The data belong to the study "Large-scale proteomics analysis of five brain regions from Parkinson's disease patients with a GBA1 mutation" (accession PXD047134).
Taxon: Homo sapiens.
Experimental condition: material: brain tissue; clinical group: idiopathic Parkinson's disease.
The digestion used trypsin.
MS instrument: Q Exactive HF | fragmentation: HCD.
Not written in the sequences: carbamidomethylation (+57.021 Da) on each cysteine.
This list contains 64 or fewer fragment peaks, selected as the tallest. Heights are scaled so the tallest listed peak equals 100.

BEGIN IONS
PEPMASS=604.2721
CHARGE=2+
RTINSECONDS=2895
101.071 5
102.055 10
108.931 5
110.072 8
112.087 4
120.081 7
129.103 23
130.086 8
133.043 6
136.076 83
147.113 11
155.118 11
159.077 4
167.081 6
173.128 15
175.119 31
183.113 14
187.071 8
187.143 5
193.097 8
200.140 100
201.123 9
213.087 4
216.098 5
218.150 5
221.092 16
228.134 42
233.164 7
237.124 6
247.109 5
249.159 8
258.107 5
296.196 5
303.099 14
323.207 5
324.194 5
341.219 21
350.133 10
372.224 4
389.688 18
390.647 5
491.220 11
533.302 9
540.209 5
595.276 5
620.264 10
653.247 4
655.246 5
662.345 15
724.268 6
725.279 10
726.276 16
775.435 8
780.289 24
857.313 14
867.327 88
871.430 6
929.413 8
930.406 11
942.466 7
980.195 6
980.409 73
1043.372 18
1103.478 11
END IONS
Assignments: 175.119 (y1); 491.220 (y4); 620.264 (y5); 780.289 (y6); 390.647 (y6 2+); 867.327 (y7); 980.409 (y8); 228.134 (b2); 341.219 (b3); 323.207 (b3-H2O); 324.194 (b3-NH3); 200.140 (a2); 173.128 (internal LS-CO); 183.113 (internal LS-H2O); 201.123 (internal LS); 102.055 (imm E); 112.087 (imm R-NH3); 133.043 (imm C(cam))
Matches:
* NLLSCENSDR (99%)
Theoretical neutral mass: 1206.5299 Da; Matched intensity: 50%; Cleavages seen: 6 of 9; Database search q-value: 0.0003; Protein: Glutamate decarboxylase 1 (GAD1, Q99259); Position in protein: 75-84; Organism: Homo sapiens; Measured neutral mass: 1206.530 Da